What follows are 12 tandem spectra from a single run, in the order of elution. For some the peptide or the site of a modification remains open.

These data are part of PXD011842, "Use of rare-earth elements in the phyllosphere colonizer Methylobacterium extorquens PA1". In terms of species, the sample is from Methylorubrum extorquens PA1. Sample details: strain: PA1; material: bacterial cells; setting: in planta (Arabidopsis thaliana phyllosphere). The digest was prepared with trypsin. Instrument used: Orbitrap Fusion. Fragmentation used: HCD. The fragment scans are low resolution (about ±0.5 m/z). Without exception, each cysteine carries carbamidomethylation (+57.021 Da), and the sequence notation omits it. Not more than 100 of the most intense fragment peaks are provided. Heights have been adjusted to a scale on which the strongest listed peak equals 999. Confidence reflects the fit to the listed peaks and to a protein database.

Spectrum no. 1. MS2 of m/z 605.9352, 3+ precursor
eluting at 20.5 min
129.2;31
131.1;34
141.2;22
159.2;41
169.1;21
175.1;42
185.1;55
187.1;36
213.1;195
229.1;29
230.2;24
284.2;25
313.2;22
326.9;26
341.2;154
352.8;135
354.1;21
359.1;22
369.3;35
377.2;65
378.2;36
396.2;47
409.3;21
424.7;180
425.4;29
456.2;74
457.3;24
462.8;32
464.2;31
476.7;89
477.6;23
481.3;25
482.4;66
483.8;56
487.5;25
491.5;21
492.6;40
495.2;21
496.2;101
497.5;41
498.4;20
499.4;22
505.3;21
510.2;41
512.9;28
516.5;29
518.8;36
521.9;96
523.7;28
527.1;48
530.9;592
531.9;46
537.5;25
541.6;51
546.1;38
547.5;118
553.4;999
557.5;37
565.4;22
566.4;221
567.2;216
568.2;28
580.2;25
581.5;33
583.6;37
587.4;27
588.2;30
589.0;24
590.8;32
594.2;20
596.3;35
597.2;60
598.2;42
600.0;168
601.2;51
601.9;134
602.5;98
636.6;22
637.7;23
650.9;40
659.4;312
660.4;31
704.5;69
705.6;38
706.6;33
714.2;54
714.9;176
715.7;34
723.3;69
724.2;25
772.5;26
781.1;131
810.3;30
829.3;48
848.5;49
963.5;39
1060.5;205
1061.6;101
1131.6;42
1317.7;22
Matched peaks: {"175.1": "y1+ +R", "409.3": "y3+ +YA", "496.2": "y4+ +S", "352.8": "y6++ +HA", "848.5": "y8+ +GS", "424.7": "y8++", "963.5": "y9+ +D", "1060.5": "y10+ +P", "530.9": "y10++", "1131.6": "y11+ +A", "566.4": "y11++", "601.9": "y12++ +A", "1317.7": "y13+ +N(+0.98)", "659.4": "y13++", "723.3": "y14++ +Q", "781.1": "y15++ +D", "553.4": "y16+++ +P", "159.2": "b2+ +GT", "521.9": "y10-H2O++", "131.1": "a2+", "476.7": "y14-H2O+++ or b10-NH3++", "547.5": "y16-H2O+++ or b12-H2O++", "600.0": "parent-H2O+++", "1061.6": "y10+ iso1"}
Putative peptide: GTPDQN(+0.98)AAPDGSHASYAR [very strong]
Formula: C74H110N24O30
Intensity explained: 55%
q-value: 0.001

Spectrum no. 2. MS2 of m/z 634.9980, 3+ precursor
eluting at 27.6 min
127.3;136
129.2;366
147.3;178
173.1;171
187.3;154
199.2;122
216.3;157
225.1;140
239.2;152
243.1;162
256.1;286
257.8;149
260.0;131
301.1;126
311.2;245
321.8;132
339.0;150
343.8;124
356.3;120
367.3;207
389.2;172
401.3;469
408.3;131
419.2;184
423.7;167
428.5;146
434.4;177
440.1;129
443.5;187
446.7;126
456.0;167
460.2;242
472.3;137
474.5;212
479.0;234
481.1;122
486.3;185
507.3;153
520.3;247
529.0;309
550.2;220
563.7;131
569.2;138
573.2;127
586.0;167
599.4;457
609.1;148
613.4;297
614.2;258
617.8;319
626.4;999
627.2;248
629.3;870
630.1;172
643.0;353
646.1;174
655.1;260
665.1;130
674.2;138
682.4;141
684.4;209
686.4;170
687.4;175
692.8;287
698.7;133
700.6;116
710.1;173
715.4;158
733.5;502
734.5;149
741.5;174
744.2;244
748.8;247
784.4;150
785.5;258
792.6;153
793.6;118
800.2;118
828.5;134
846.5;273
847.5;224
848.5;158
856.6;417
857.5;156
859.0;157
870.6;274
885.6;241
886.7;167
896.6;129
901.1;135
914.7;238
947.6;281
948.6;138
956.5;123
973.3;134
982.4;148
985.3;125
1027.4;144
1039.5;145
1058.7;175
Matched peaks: {"147.3": "y1+ +K", "733.5": "y6+", "846.5": "y7+ +L", "947.6": "y8+ +T", "256.1": "b2+ +VR", "626.4": "b6+", "443.5": "b9++ +N(+0.98)SG", "956.5": "b10+ +A", "479.0": "b10++", "586.0": "b12++ +TL", "239.2": "b2-NH3+", "828.5": "b8+ or y7-H2O+", "734.5": "y6+ iso1", "948.6": "y8+ iso1"}
Putative peptide: VRPESGN(+0.98)SGATLSEKLEK [strong]
Formula: C79H135N23O31
Intensity explained: 18%
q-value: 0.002

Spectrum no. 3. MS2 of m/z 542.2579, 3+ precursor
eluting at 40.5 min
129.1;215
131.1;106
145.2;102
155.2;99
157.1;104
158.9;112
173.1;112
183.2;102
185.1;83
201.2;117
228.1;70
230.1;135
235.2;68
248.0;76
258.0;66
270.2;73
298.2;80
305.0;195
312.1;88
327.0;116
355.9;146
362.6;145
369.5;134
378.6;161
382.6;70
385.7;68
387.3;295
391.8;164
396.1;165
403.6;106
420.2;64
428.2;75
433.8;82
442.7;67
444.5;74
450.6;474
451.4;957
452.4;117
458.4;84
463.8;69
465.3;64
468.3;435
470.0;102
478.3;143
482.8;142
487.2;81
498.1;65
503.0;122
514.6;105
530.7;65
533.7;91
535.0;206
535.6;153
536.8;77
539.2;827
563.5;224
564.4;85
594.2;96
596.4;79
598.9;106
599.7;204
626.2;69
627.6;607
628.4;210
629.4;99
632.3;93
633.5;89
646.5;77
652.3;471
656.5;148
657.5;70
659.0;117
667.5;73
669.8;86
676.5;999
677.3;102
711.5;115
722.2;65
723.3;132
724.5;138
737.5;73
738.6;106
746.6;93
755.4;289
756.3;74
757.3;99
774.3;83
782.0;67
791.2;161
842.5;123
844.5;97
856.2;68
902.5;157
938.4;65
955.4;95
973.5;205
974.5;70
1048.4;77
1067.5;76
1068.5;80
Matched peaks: {"248.0": "y2+ +TK", "305.0": "y3+ +G", "468.3": "y4+ +Y", "539.2": "y5+ +A", "270.2": "y5++", "652.3": "y6+ +I", "723.3": "y7+ +A", "1067.5": "y10+ +SEQ", "676.5": "y12++ +FH", "755.4": "y14++ +GT", "173.1": "b2+ +N(+0.98)G", "774.3": "b7+", "902.5": "b8+ +Q", "973.5": "b9+ +A", "487.2": "b9++", "129.1": "y1-H2O+", "230.1": "y2-H2O+", "442.7": "b8-H2O++", "451.4": "y12+++ or b8++", "974.5": "b9+ iso1"}
Putative peptide: N(+0.98)GTFHSEQAIAYGTK [very strong]
Formula: C71H105N19O25
Intensity explained: 38%
Organism: Methylorubrum extorquens

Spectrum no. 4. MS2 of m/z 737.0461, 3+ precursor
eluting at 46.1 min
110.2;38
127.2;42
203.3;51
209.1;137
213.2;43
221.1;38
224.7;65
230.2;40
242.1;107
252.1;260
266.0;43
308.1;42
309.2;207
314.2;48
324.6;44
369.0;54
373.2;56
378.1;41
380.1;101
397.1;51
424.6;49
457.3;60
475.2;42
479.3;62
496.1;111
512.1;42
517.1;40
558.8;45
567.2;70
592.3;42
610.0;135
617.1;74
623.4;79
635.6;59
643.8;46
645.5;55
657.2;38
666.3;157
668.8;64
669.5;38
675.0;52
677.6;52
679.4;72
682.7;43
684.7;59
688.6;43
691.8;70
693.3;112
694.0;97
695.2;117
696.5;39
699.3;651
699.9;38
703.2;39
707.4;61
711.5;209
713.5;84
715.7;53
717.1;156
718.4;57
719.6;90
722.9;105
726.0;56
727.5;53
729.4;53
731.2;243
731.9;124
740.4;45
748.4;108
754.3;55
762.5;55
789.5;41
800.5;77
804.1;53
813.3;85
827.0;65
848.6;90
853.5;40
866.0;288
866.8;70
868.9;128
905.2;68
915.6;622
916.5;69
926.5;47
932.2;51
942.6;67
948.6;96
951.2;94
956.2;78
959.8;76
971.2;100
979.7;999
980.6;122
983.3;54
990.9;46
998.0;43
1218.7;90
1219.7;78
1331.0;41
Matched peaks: {"645.5": "y6+", "1218.7": "y12+", "610.0": "y12++", "866.0": "y17++", "915.6": "y18++ +V", "951.2": "y19++ +A", "979.7": "y20++ +G", "699.3": "y21+++ +H", "252.1": "b2+ +(+43.01)-AH", "309.2": "b3+ +G", "380.1": "b4+ +A", "479.3": "b5+ +V", "496.1": "b10++", "666.3": "b14++", "868.9": "b18++", "1219.7": "y12+ iso1"}
Putative peptide: (+43.01)-AHGAVGGRLEPGANSFTAAQVR [very weak]

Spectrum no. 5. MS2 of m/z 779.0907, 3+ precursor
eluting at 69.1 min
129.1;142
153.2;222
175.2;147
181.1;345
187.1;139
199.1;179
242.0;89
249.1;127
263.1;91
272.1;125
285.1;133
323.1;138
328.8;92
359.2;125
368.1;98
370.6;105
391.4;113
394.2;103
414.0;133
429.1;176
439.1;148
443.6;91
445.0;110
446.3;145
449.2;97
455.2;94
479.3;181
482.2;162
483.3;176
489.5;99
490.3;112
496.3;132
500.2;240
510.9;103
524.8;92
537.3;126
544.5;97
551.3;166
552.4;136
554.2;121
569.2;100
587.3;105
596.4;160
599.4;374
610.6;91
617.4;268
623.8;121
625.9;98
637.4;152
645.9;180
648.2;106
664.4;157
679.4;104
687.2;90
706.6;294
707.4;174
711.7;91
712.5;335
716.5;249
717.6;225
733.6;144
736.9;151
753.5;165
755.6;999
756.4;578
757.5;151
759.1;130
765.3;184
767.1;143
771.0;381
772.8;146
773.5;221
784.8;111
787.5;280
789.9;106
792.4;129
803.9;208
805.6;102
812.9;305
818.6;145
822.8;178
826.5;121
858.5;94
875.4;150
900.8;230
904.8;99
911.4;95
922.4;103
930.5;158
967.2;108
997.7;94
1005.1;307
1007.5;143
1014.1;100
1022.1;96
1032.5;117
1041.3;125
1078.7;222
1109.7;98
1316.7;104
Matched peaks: {"175.2": "y1+ +R", "489.5": "y4+ +GEK", "617.4": "y6+ +GA", "716.5": "y7+ +V", "787.5": "y8+ +A", "755.6": "y15++", "812.9": "y16++ +N", "181.1": "b1+ +(+43.01)-H", "500.2": "b4+ +FTA", "599.4": "b5+ +V", "712.5": "b6+ +I", "826.5": "b7+ +N", "510.9": "b9++ +PP"}
Putative peptide: (+43.01)-HFTAVINPPQSSILAVGAGEKR [moderate]

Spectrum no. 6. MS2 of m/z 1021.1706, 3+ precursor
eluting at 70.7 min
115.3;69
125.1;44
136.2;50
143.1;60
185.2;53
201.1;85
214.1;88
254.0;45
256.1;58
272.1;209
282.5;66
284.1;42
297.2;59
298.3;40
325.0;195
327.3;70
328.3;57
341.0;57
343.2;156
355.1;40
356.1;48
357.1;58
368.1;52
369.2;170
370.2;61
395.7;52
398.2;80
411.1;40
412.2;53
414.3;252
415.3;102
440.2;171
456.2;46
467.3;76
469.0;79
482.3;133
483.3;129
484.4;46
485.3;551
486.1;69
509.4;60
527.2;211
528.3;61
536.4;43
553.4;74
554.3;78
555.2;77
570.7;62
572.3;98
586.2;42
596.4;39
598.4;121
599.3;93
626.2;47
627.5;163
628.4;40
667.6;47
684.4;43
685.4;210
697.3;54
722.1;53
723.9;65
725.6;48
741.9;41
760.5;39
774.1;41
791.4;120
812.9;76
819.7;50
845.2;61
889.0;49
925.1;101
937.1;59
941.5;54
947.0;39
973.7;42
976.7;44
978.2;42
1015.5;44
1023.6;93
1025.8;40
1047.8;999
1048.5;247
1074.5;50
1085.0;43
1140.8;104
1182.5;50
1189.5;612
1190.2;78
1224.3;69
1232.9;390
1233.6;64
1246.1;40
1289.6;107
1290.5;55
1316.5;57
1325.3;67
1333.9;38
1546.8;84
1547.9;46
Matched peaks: {"627.5": "y6+", "941.5": "y9+ +TVN", "1546.8": "y14+", "774.1": "y14++", "889.0": "y16++ +TE", "1047.8": "y19++ +PGY", "1140.8": "y20++ +W", "1189.5": "y21++ +P", "1232.9": "y22++ +S", "143.1": "b2+ +AA", "343.2": "b4+ +EA", "414.3": "b5+ +A", "485.3": "b6+ +A", "598.4": "b7+ +L", "685.4": "b8+ +S", "125.1": "b2-H2O+", "467.3": "b6-H2O+", "272.1": "b3+ or y2+", "136.2": "immonium Y", "486.1": "b6+ iso1", "628.4": "y6+ iso1", "1547.9": "y14+ iso1"}
Putative peptide: AAEAAALSPWPGYTEPDYTQ(+0.98)TVNGVAKPR [weak] or AAEAAALSPWPGYTEPDYTQTVN(+0.98)GVAKPR [very weak]
Positional isomers that this scan does not fully resolve.

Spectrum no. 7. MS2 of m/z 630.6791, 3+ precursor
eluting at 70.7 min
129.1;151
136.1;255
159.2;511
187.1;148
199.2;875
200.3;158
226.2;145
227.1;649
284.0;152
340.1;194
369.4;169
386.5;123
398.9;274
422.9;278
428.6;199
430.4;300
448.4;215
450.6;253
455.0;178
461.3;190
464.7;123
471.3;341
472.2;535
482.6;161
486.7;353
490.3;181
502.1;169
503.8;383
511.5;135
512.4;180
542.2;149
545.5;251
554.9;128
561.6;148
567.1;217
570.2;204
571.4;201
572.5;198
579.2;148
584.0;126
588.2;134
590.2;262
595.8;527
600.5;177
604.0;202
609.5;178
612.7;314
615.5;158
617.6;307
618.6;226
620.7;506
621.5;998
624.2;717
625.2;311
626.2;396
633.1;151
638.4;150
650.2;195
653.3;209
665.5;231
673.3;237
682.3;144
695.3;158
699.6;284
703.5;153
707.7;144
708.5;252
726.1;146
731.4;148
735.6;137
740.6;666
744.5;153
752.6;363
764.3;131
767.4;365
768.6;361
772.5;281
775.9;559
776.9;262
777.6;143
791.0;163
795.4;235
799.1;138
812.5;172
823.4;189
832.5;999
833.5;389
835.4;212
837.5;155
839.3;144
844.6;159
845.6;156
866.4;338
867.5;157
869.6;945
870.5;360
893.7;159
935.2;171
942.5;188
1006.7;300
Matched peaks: {"430.4": "y4+", "545.5": "y5+ +N(+0.98)", "772.5": "y7+ +QV", "869.6": "y8+ +P", "1006.7": "y9+ +H", "503.8": "y9++", "740.6": "y13++", "775.9": "y14++ +A", "832.5": "y15++ +L", "227.1": "b2+ +LL", "340.1": "b3+ +L", "512.4": "b5+ +AT", "511.5": "b9++", "624.2": "b11++ +PQ", "673.3": "b12++ +V", "199.2": "a2+", "159.2": "immonium W", "870.5": "y8+ iso1"}
Putative peptide: LLLATDAWHPQVN(+0.98)GVVR [strong]
Formula: C86H136N24O24
Intensity explained: 32%
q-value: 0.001

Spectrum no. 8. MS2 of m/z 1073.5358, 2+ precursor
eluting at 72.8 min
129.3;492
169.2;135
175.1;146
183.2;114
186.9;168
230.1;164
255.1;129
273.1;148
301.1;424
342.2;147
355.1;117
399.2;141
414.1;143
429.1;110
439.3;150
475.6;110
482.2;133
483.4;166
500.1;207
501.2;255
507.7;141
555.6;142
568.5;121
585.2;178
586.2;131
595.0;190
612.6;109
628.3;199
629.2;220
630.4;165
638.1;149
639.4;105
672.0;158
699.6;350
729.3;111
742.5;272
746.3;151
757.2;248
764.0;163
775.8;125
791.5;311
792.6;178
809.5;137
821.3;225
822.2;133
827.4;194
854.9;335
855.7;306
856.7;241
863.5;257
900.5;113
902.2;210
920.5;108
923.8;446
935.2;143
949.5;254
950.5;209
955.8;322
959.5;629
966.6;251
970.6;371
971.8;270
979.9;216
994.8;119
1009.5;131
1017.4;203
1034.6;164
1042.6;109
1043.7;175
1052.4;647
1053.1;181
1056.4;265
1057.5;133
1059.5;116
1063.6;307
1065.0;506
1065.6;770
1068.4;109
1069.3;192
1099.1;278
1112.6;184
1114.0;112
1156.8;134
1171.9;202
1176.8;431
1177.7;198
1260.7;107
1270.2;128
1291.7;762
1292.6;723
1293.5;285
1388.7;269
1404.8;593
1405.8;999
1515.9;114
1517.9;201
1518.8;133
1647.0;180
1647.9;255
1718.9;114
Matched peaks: {"175.1": "y1+ +R", "791.5": "y7+", "949.5": "y9+ +SA", "1063.6": "y10+ +N", "1176.8": "y11+ +I", "1291.7": "y12+ +D", "1404.8": "y13+ +I", "1517.9": "y14+ +L", "1647.0": "y15+ +E", "923.8": "y17++ +KA", "230.1": "b2+ +(+43.01)-AD", "301.1": "b3+ +A", "742.5": "b7+", "970.6": "b9+ +ID", "483.4": "b5-NH3+", "1065.0": "parent-H2O++", "792.6": "y7+ iso1", "971.8": "b9+ iso1", "1177.7": "y11+ iso1", "1292.6": "y12+ iso1", "1518.8": "y14+ iso1"}
Putative peptide: (+43.01)-ADAKAELIDINSASAEELSR [moderate]

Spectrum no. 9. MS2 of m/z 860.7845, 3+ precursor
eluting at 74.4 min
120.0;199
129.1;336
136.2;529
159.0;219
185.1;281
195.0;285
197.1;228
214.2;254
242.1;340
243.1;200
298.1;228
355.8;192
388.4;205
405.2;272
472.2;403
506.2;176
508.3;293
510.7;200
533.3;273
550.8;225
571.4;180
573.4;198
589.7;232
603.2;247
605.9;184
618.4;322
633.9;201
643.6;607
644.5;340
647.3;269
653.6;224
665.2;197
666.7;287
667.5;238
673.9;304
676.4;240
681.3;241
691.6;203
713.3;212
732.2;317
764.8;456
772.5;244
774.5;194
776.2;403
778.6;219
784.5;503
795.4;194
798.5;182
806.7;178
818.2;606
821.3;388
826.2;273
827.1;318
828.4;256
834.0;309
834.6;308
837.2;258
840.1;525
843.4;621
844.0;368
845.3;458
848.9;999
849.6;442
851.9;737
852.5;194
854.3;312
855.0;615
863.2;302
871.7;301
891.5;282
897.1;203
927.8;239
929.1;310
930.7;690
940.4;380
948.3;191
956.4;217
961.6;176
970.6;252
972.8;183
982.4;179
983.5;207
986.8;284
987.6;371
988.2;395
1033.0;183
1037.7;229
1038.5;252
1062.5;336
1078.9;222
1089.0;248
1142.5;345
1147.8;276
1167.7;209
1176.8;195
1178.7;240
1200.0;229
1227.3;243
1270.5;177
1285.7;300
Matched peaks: {"772.5": "y7+", "871.7": "y8+ +V", "1285.7": "y12+", "851.9": "y16++", "930.7": "y18++ +GT", "987.6": "y19++ +N", "1038.5": "y20++ +T", "1089.0": "y21++ +T", "818.2": "y23+++ +LY", "242.1": "b2+ +QL", "405.2": "b3+ +Y", "506.2": "b4+ +T", "129.1": "y1-H2O+", "214.2": "a2+", "643.6": "y12++ or y6+", "855.0": "parent-H2O+++", "136.2": "immonium Y"}
Putative peptide: QLYTTNGTSN(+0.98)DVSVIDVEGLKVVK [weak] or QLYTTN(+0.98)GTSNDVSVIDVEGLKVVK [very weak]
Positional isomers that this scan does not fully resolve.

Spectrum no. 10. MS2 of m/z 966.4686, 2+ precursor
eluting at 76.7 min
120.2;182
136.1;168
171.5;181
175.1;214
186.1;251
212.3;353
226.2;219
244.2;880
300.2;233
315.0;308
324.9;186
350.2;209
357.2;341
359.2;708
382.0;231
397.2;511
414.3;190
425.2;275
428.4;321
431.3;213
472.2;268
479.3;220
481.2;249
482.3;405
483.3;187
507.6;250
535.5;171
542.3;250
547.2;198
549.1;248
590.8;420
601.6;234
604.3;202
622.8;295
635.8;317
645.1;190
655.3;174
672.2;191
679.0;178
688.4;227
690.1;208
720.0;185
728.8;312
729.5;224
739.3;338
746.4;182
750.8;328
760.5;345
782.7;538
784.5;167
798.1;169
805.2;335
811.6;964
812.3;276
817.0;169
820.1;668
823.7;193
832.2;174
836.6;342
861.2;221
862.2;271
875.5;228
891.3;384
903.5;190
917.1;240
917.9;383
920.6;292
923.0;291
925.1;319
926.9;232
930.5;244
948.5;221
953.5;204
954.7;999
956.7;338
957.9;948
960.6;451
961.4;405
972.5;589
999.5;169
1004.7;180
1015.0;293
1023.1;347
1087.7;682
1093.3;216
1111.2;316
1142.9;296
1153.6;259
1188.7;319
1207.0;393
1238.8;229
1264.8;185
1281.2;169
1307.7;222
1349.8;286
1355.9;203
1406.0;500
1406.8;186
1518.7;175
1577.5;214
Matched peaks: {"175.1": "y1+ +R", "359.2": "y3+ +IA", "472.2": "y4+ +I", "601.6": "y5+ +E", "729.5": "y6+ +Q", "972.5": "y8+ +GW", "1087.7": "y9+ +N(+0.98)", "1188.7": "y10+ +T", "1406.0": "y12+ +GC", "1518.7": "y13+ +L", "917.1": "y16++ +ANE", "414.3": "b4+", "960.6": "b9+", "999.5": "b10-H2O+", "957.9": "parent-H2O++", "1406.8": "y12+ iso1"}
Putative peptide: VANELGCTN(+0.98)GWQEIIAR [very strong]
Formula: C82H130N24O28S
Intensity explained: 20%
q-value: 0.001
Organism: Methylorubrum extorquens

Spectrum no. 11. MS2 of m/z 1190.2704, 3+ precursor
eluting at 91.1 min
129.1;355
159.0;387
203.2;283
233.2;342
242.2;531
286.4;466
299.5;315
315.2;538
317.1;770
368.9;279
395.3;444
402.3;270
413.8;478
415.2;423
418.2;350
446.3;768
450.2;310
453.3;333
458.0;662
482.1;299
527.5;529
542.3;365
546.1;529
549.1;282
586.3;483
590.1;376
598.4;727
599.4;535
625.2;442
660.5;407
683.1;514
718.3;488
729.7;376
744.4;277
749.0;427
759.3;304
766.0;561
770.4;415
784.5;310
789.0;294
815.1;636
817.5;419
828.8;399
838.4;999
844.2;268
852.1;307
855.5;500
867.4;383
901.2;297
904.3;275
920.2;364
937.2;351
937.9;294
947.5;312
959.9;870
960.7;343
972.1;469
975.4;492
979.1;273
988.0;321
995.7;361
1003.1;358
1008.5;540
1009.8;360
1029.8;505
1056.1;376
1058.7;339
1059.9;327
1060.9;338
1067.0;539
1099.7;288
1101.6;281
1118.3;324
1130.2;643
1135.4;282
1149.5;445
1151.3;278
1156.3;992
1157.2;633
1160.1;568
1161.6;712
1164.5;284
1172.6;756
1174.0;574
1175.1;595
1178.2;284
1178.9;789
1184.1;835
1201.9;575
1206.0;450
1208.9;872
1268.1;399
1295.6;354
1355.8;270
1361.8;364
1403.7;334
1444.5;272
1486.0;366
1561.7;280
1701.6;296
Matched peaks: {"317.1": "y3+ +GLK", "446.3": "y4+ +E", "660.5": "y6+ +DV", "1058.7": "y10+", "1361.8": "y25++", "1486.0": "y27++ +FT", "527.5": "b4+", "598.4": "b5+ +A", "1561.7": "b28++", "129.1": "y1-H2O+", "242.2": "y2-H2O+", "1151.3": "y31-H2O+++ or y31-NH3+++", "1184.1": "parent-H2O+++", "159.0": "immonium W"}
Putative peptide: VWQLAFTPDEKQLYTTNGTSNDVSVIDVEGLK with an M+1 precursor [strong]
Formula: C159H247N39O54
Intensity explained: 16%
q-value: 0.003

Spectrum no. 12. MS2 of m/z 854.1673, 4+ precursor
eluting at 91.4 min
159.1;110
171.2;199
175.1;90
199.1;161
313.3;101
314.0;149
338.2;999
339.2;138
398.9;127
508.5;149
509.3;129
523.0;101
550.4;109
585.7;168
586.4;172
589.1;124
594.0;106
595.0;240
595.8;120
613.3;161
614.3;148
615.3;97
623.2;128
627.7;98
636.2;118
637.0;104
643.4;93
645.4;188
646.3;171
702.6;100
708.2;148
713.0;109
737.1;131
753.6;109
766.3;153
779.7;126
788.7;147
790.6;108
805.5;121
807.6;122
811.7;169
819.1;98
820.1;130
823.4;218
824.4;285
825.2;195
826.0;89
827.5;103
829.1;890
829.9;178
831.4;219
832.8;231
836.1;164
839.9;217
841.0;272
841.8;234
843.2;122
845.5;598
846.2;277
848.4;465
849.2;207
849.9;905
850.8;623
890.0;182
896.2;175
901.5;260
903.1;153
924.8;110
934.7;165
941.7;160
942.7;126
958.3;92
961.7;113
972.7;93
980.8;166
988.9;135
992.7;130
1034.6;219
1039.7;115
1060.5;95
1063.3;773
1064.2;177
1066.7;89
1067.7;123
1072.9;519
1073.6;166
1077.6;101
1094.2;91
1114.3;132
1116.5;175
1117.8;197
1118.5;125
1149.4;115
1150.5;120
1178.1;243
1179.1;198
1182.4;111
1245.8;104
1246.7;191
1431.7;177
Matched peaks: {"175.1": "y1+ +R", "338.2": "y2+ +Y", "1116.5": "y8+", "1431.7": "y10+ +WE", "958.3": "y15++", "1063.3": "y17++ +PI", "1072.9": "y28+++", "199.1": "b2+ +TP", "314.0": "b3+ +N(+0.98)", "824.4": "b8+", "1060.5": "b10+ +VH", "595.0": "b12++ +GA", "645.4": "b13++ +T", "171.2": "a2+", "849.9": "parent-H2O++++", "159.1": "immonium W"}
Putative peptide: TPN(+0.98)GENPLVHGATPILGVDVWEHSYYIDYR [weak] or TPNGEN(+0.98)PLVHGATPILGVDVWEHSYYIDYR [very weak]
Positional isomers that this scan does not fully resolve.